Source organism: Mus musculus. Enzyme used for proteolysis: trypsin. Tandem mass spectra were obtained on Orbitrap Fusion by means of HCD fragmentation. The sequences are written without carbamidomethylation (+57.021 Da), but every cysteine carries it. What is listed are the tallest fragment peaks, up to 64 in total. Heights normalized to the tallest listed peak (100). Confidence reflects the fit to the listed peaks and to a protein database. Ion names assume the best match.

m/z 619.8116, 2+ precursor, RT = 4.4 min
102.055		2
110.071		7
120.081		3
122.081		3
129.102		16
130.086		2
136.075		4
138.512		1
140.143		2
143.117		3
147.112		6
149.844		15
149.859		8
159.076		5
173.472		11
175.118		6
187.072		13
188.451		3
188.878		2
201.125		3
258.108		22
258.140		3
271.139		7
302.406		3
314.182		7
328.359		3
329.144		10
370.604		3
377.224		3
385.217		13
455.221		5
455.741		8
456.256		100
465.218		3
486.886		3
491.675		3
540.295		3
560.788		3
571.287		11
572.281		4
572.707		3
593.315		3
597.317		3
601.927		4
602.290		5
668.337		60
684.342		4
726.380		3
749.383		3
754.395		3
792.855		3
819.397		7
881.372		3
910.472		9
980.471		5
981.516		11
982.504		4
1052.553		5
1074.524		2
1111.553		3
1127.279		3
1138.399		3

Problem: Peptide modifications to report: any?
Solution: Affirmative: a diglycine remnant of ubiquitin on K5.

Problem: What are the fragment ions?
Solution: y1 +R 175.118; y4 +PSP 456.256; y7 +K[GG]PD 910.472; y7^2 455.741; y8 +A 981.516; y9 +A 1052.553; b2 +DA 187.072; b3 +A 258.108; b4 +A 329.144; b5 +K[GG] 571.287; b6 +P 668.337; a2 159.076; int. AK[GG] 314.182; int. AAK[GG] 385.217

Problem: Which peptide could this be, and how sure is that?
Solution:
#1 DAAAK[GG]PDPSPR: secure, 99%

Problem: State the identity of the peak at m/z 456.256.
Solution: m/z 456.256 is identified as y4, representing the last 4 residues (PSPR), charge 1+.

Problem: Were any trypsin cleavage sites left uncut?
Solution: No.